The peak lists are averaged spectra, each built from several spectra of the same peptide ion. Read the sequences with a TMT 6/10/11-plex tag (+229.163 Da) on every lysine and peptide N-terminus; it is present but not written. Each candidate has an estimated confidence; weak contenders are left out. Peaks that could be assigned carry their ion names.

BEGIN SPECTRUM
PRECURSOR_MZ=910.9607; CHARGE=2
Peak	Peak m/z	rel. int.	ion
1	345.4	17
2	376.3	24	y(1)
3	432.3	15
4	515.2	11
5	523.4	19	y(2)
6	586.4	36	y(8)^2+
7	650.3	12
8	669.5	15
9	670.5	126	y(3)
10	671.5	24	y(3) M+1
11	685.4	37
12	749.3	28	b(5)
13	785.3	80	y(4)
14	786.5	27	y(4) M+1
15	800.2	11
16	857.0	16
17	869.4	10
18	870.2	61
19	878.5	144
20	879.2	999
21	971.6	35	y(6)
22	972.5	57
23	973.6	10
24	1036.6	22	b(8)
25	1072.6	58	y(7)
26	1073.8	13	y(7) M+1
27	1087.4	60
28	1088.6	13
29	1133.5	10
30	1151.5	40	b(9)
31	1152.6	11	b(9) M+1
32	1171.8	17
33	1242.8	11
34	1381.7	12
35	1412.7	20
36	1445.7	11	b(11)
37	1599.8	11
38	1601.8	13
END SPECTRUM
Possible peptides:
1. DSM[+15.9949]AVTADDFFK, 0.99
Mods: oxidation on M3
Monoisotopic mass: 1819.9068 Da
Bonds covered: 7 of 11
Order not shown by the fragments: D1-A4, A7-D8

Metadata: The sample was prepared from Zea mays. These are CID spectra. Fragment m/z values are accurate only to about 0.5.